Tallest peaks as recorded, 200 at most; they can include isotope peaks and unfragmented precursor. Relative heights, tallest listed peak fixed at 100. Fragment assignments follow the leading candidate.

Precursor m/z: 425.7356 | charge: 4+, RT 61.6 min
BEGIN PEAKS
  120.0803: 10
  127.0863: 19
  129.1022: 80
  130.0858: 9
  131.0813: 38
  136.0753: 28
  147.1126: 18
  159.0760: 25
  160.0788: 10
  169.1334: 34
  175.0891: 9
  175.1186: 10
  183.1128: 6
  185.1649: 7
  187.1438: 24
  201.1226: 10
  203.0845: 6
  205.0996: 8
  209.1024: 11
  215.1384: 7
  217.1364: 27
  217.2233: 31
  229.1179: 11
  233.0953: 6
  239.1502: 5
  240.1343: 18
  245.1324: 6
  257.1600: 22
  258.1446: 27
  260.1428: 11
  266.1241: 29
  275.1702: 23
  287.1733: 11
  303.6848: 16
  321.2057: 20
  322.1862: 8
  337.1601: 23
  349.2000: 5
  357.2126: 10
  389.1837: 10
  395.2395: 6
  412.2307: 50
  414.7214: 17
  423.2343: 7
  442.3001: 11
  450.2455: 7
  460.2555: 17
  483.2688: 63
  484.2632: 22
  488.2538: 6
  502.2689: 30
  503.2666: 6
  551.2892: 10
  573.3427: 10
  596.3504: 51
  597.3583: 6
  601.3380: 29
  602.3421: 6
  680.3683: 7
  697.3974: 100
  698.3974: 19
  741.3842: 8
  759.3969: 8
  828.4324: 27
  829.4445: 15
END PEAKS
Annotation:
147.1126  y1
275.1702  y2
412.2307  y3
483.2688  y4
596.3504  y5
697.3974  y6
349.2000  y6++
828.4324  y7
414.7214  y7++
450.2455  y8++
245.1324  b2
502.2689  b4
601.3380  b5
129.1022  y1-H2O
130.0858  y1-NH3
257.1600  y2-H2O
258.1446  y2-NH3
680.3683  y6-NH3
484.2632  b4-H2O
217.1364  a2
573.3427  a5
131.0813  int SA-CO
159.0760  int SA
175.0891  int AM-CO
183.1128  int LS-H2O
187.1438  int TL-CO
201.1226  int LS
203.0845  int AM
205.0996  int MT-CO
209.1024  int AH
215.1384  int TL
229.1179  int EV
233.0953  int MT
260.1428  int MK
266.1241  int HQ
322.1862  int LAH
337.1601  int AHQ
357.2126  int KEV
389.1837  int MKE
423.2343  int TLAH
488.2538  int MKEV
597.3583  y5 isotope
602.3421  b5 isotope
698.3974  y6 isotope
Peptide matches: {"IMKEVLSAMTLAHQK": "99%"}
Modified residues: none
Formula: C74H130N20O21S2
Theoretical neutral mass: 1698.9161 Da
Backbone bonds with an ion: 11 of 14
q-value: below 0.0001
Species: Streptococcus mutans
Measured neutral mass: 1698.913 Da
Stretches of unproven order: I1-M2, K3-E4, L6-S7

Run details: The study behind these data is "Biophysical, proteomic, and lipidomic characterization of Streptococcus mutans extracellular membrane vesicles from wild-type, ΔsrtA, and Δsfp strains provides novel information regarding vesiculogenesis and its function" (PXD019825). organism=Streptococcus mutans serotype C. Experimental condition: material: cytoplasmic membrane; medium: Terleckyj defined medium; genotype: wild type. Protein digestion was performed with trypsin. Run on Q Exactive HF.